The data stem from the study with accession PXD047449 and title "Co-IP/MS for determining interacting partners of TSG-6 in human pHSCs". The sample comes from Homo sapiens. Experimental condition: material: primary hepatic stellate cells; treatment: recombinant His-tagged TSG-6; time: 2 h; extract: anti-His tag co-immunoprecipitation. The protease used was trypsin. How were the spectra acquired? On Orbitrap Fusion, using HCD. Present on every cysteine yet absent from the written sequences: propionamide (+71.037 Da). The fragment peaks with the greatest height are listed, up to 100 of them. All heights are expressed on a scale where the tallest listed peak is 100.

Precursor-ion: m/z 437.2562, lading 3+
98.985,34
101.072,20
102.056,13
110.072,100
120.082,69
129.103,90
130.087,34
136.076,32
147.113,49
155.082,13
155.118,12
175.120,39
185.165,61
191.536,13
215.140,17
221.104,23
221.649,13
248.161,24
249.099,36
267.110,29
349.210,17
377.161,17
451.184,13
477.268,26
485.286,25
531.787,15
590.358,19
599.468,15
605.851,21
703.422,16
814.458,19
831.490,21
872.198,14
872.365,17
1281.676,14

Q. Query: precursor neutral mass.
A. By the relation M = (m/z − 1.00728) × 3, M is 1308.747 Da.

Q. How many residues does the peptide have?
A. 11 residues long.

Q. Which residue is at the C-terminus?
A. K (lysine).

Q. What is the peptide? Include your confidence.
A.
  VLEHQLLQTTK: 99%

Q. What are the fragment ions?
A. 147.113 -> y1, 248.161 -> y2, 349.210 -> y3, 477.268 -> y4, 590.358 -> y5, 703.422 -> y6, 831.490 -> y7, 605.851 -> y10++, 129.103 -> y1-H2O, 130.087 -> y1-NH3, 814.458 -> y7-NH3, 185.165 -> a2, 249.099 -> internal EH-H2O, 267.110 -> internal EH, 101.072 -> imm(Q), 102.056 -> imm(E), 110.072 -> imm(H)

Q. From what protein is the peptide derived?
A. Thioredoxin domain-containing protein 9 (TXNDC9, O14530), residues 13 to 23.